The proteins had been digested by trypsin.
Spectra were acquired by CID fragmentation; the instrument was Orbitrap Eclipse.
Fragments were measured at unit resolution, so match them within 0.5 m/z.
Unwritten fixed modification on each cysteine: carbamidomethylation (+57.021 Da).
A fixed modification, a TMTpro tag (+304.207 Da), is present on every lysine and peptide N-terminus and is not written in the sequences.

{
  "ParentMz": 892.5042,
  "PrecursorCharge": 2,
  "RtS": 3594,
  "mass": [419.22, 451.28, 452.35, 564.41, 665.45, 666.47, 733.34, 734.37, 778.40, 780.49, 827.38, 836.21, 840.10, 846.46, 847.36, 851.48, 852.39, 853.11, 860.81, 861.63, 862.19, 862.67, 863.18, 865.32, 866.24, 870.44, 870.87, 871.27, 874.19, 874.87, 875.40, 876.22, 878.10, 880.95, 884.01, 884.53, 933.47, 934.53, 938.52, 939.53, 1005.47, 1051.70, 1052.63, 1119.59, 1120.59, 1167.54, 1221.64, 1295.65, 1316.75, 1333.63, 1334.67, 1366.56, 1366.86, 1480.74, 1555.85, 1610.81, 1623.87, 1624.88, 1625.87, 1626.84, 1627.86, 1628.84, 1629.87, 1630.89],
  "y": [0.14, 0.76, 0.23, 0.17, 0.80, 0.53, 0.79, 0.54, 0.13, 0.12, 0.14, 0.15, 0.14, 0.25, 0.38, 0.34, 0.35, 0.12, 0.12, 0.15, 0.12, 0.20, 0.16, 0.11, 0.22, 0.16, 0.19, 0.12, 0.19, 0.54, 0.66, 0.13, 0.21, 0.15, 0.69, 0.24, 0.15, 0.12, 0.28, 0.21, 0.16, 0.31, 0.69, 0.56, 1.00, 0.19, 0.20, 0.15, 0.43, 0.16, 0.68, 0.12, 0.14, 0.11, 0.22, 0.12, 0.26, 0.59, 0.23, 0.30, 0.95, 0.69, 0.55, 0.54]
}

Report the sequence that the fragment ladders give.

The precursor at m/z 892.5042 with charge 2+ has a neutral mass of 1782.994 Da.

y series, C-terminal residue first, counted from water plus a proton (19.018):
y1 451.28: +432.26 = K(+304.21)
y2 564.41: +113.13 = L/I
y3 665.45: +101.04 = T
y4 780.49: +115.04 = D
y5 851.48: +70.99 = A
y6 938.52: +87.04 = S
y7 1051.70: +113.18 = L/I
Intact peptide (MH+) less the final y ion: 732.30 = residues left unassigned

b series, reading in from the N-terminus, initial value a proton (1.007):
b1 419.22: +418.21 = N with the terminal +304.21
b(n) 733.34: +314.12 = a gap, perhaps Q + W
b(n) 846.46: +113.12 = L/I
b(n) 933.47: +87.01 = S
b(n) 1119.59: +186.12 = a gap, perhaps W, or A + D, or E + G, or S + V
b(n) 1333.63: +214.04 = a gap, perhaps D + V, or L/I + T
(MH+ - H2O) less the final b ion: 432.36 = K(+304.21)

From these steps alone: N[314.12]LSADTLK. L stands for leucine or isoleucine, which have the same mass.

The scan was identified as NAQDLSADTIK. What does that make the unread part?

314.12: AQD, 314.123 by calculation
Its calculated mass is 1782.997 Da, and the precursor gives 1782.994.

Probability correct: 0.99
Fragment annotation:
419.22  b1
451.28  y1
452.35  y1 M+1
564.41  y2
665.45  y3
733.34  b4
780.49  y4
846.46  b5
851.48  y5
933.47  b6
934.53  b6 M+1
938.52  y6
939.53  y6 M+1
1051.70  y7
1119.59  b8
1333.63  b10